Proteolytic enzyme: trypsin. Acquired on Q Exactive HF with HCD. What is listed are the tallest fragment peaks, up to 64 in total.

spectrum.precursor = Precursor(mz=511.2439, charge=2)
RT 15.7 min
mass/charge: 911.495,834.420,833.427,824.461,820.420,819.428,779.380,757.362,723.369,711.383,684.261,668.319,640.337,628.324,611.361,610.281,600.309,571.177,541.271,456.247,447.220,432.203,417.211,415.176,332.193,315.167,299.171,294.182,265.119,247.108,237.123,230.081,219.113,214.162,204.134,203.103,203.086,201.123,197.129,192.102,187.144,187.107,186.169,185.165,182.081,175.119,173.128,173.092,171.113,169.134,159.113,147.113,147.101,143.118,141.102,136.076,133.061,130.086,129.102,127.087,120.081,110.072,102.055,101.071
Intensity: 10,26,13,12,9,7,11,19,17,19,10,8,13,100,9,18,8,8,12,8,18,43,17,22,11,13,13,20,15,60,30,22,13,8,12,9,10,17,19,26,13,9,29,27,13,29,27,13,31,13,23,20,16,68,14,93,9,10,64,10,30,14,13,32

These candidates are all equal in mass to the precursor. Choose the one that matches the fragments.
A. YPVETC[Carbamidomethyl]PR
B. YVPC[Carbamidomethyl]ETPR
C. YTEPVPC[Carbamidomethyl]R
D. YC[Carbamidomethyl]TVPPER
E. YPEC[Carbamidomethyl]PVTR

Candidate C. Ion types: b and y; matched: 2 for A, 1 for B, 5 for C, 2 for D and 1 for E.

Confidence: 95%
Fragment matches:
mz,ion
102.055,imm(E)
136.076,imm(Y)
175.119,y1
237.123,a2
247.108,b2-H2O
265.119,b2
294.182,internal PVP
415.176,y3-NH3
432.203,y3
628.324,y5
757.362,y6